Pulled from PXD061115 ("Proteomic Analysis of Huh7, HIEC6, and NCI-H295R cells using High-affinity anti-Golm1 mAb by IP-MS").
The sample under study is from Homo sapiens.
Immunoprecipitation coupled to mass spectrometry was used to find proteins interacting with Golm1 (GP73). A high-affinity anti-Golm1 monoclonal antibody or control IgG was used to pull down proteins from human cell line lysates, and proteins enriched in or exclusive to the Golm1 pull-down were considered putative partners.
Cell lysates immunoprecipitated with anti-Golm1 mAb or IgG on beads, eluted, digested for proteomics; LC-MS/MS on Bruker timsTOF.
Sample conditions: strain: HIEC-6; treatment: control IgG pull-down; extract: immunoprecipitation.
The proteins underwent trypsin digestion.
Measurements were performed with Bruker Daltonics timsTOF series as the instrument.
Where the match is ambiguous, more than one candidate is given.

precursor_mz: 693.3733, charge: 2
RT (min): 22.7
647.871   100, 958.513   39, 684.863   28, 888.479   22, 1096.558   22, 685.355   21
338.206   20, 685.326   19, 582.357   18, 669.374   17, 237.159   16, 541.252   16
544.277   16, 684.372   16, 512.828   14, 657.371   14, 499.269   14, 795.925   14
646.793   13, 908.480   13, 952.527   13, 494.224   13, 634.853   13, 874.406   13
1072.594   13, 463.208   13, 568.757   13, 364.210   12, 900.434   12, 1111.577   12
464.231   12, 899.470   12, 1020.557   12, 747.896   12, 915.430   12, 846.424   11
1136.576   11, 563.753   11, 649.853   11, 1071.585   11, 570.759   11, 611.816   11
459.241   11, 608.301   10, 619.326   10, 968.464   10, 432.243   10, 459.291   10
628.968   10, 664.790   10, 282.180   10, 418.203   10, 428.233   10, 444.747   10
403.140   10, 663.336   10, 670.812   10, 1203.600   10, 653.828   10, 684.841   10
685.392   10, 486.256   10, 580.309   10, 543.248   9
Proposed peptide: (+26.02)-C(+57.02)KLAGLEEALQK
Confidence in the match: 0.85
PTMs: an acetaldehyde adduct on the N-terminus and carbamidomethylation on C1
Share of listed intensity explained: 18%
Bonds covered: 5 of 11
Protein's organism: Homo sapiens
Measured neutral mass: 1384.732 Da
Residues the ladder does not order: C1-L3, G5-L6, A9-L10, Q11-K12
Matched peaks: b3 = 428.23, y4 = 459.29, b8 2+ = 464.23, b4 = 499.27, b11-NH3 2+ = 611.82, b6 = 669.37, precursor-H2O 2+ = 684.37, precursor-NH3 2+ = 684.86, y9 = 958.51, b10 = 1111.58